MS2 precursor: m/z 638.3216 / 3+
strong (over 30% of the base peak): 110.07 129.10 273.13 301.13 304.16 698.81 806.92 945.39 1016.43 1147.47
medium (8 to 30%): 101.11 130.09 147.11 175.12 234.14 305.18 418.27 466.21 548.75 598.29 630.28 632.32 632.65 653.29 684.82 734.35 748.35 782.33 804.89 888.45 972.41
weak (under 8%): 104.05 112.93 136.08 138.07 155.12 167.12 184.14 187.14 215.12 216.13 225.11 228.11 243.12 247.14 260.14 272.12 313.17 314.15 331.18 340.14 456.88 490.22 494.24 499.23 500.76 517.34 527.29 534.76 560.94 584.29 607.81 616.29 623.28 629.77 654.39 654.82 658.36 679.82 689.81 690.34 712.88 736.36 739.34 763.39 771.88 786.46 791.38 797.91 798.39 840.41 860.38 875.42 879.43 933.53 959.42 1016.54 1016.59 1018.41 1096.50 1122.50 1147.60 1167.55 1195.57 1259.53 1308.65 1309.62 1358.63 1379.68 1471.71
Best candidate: HYSTLEEQRDHVIASK
Match probability: 0.99
Modified residues: none
Chemical formula: C82H129N25O28
Theoretical neutral mass: 1911.9439 Da
Share of listed intensity explained: 51%
Backbone bonds with an ion: 10 of 15
Protein match: Golgin subfamily A member 1 (GOLGA1, Q92805)
Location: 236-251
Species: Homo sapiens
Identified fragments: 147.11: y1, 234.14: y2, 305.18: y3, 418.27: y4, 517.34: y5, 654.39: y6, 527.29: y9 2+, 712.88: y12 2+, 806.92: y14 2+, 888.45: y15 2+, 301.13: b2, 860.38: b7, 630.28: b10 2+, 698.81: b11 2+, 748.35: b12 2+, 804.89: b13 2+, 840.41: b14 2+, 129.10: y1-H2O, 130.09: y1-NH3, 216.13: y2-H2O, 797.91: y14-H2O 2+, 584.29: b5-H2O, 689.81: b11-H2O 2+, 739.34: b12-H2O 2+, 875.42: b15-NH3 2+, 273.13: a2, 632.32: precursor-H2O 3+, 632.65: precursor-NH3 3+, 101.11: immonium K, 110.07: immonium H, 136.08: immonium Y

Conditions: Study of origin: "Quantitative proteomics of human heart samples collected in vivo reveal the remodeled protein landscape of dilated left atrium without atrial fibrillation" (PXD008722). Sample species: Homo sapiens. Recorded for this sample: material: right atrium biopsy; clinical group: mitral valve regurgitation; fraction: 3. The digesting enzyme was trypsin. MS/MS on Q Exactive, fragmentation by HCD.